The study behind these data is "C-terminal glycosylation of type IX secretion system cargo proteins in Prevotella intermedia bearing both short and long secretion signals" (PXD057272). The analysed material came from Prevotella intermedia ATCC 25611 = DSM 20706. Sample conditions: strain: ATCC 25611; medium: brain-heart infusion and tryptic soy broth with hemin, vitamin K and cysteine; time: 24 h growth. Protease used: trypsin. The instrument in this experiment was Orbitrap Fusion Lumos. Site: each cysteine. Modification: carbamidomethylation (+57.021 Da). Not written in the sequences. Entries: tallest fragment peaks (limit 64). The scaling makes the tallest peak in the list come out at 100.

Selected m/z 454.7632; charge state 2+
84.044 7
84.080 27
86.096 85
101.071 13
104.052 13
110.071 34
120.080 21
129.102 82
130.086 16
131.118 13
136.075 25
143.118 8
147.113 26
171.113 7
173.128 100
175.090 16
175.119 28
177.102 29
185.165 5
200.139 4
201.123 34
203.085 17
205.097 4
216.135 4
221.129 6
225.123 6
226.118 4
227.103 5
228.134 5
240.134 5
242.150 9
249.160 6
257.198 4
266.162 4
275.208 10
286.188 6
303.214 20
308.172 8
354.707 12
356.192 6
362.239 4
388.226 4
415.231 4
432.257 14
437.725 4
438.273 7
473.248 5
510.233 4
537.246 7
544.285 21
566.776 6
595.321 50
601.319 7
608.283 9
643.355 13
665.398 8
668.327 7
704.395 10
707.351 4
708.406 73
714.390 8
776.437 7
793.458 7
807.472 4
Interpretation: TVIYEKR (99%)
Monoisotopic mass: 907.5127 Da
Explained intensity: 48%
Source protein: Protein translocase subunit SecA (secA, A0A0T7APW0)
Precursor neutral mass: 907.512 Da
Stretches of unproven order: none
Annotation: 173.128 is a2, 86.096 is imm. L/I, 708.406 is y5, 595.321 is y4, 201.123 is b2, 175.119 is y1, 84.080 is imm. K-17, 136.075 is imm. Y, 303.214 is y2, 432.257 is y3, 354.707 is y5^2, 84.044 is imm. E-18, 286.188 is y2-17, 415.231 is y3-17, 807.472 is y6
Apparently also in the isolation window: IQNLYKK (2+), giving 147.113 is y1, 242.150 is b2, 275.208 is y2, 356.192 is b3, 438.273 is y3, 665.398 is y5, 793.458 is y6